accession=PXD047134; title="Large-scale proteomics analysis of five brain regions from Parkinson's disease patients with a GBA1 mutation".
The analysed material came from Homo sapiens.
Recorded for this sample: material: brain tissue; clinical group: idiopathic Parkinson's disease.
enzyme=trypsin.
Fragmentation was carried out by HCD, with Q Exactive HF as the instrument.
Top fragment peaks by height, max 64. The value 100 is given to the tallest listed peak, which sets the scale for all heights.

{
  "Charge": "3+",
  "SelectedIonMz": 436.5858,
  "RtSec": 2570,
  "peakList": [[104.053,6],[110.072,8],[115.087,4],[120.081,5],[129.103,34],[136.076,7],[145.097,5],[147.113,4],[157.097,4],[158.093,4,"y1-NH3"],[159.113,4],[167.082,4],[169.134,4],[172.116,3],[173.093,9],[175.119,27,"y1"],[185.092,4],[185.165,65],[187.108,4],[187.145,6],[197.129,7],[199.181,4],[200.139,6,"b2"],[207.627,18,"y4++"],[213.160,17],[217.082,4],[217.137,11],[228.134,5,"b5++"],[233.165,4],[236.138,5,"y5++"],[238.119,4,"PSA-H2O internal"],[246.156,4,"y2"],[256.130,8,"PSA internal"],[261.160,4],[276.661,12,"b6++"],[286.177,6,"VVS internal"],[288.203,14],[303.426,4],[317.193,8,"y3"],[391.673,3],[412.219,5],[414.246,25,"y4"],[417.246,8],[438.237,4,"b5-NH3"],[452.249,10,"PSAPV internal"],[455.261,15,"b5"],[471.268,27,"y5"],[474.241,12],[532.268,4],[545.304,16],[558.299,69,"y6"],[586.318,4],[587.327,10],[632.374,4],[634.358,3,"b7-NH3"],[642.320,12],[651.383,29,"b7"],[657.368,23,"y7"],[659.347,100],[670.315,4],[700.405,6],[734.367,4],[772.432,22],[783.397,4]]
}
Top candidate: AKPSAPVVSGPAAR
How sure: 99%
Modified residues: none | Formula: C57H98N18O17 | Monoisotopic mass: 1306.7357 Da | Precursor error: -0.1 ppm | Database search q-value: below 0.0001 | Measured neutral mass: 1306.736 Da | Stretches of unproven order: A1-K2, P3-A5
Further peaks fit a co-eluting peptide: VLNQELR, charge 2, m/z 436.25; its peaks: b2 213.160, y2 288.203, y3 417.246, y4 545.304, y5 659.347, y6 772.432